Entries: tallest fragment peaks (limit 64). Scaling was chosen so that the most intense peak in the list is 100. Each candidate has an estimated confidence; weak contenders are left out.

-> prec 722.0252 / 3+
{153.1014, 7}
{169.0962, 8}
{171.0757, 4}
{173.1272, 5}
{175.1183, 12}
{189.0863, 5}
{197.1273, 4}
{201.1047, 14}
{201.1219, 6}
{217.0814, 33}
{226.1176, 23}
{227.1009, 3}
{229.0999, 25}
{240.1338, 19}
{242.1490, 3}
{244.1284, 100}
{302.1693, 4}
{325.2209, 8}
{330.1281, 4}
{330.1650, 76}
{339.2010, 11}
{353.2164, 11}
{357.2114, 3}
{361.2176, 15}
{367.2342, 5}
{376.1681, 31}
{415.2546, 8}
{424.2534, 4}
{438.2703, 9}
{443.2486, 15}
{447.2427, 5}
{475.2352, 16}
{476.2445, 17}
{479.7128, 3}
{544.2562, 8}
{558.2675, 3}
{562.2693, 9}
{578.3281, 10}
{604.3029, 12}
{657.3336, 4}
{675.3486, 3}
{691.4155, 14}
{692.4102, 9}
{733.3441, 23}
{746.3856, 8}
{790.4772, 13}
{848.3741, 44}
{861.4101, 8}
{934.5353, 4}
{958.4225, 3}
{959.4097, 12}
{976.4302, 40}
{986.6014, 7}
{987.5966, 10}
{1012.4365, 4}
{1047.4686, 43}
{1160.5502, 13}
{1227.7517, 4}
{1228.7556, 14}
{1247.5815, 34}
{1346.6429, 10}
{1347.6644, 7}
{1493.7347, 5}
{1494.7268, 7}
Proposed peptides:
* TDLIPMFVSLAQDEQDSVR (prob. 0.99)
Modified residues: none
Chemical formula: C93H150N24O33S
Monoisotopic mass: 2163.0518 Da
Error: +0.9 ppm
Explained intensity: 60%
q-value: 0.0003
Measured neutral mass: 2163.054 Da
Order taken from the database: T1-D2, P5-F7, S17-V18
Peak annotations: 173.1272 internal SL-CO; 175.1183 y1; 189.0863 a2; 201.1047 internal PM-CO; 201.1219 internal SL; 217.0814 b2; 229.0999 internal PM; 302.1693 a3; 330.1650 b3; 361.2176 y3; 376.1681 internal PMF; 415.2546 a4; 443.2486 b4; 475.2352 internal PMFV; 476.2445 y4; 479.7128 y8-H2O++; 562.2693 internal PMFVS; 604.3029 y5; 675.3486 internal PMFVSL; 733.3441 y6; 848.3741 y7; 861.4101 y15++; 958.4225 y8-H2O; 959.4097 y8-NH3; 976.4302 y8; 1047.4686 y9; 1160.5502 y10; 1247.5815 y11; 1346.6429 y12

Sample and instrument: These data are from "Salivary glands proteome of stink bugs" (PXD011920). Experimental condition: material: salivary glands (mature females); extract: soluble protein, trypsin digest. The peptides result from digestion with trypsin. Instrument = Q Exactive Plus.